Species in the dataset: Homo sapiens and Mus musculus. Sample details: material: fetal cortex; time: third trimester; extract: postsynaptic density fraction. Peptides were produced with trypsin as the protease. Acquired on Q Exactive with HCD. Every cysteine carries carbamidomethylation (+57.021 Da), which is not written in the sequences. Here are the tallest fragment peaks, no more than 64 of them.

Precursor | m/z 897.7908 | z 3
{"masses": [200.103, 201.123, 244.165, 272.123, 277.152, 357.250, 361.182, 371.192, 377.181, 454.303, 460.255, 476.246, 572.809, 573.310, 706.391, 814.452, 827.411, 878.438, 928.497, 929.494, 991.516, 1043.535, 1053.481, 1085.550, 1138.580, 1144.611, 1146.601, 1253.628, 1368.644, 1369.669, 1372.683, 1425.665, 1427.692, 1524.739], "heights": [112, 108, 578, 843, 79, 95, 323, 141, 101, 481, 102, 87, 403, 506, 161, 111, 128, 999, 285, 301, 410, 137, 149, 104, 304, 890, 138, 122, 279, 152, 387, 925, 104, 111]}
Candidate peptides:
- VEKDSTGLVNYLTDDLNTCVPLPK - probable
Chemical formula: C117H191N29O41S | Calculated monoisotopic mass: 2690.3473 Da | Matched intensity: 30% | Backbone bonds with an ion: 8 of 23 | From protein: Ankyrin-2 (ANK2, Q01484) | Location: 1629-1652 | Observed mass: 2690.351 Da | Residues whose order the peaks leave open: V1-V9, Y11-L12, T13-L16, T18-V20, P23-K24
Peak assignments:
* 201.12 = a2
* 244.17 = y2
* 357.25 = y3
* 377.18 = internal-VNY
* 454.30 = y4
* 814.45 = y7
* 928.50 = y8
* 929.49 = b9
* 1043.54 = b10
* 1138.58 = y10-H2O
* 1253.63 = y11-H2O
* 1372.68 = y12
Likely co-fragmented peptide: AAEVGDDFLGDFVVGER (2+, m/z 898.42): b3 272.12, y3 361.18, b4 371.19, y4 460.26, y6 706.39, y8 878.44, y9 991.52, y12 1368.64, y13 1425.67, y14 1524.74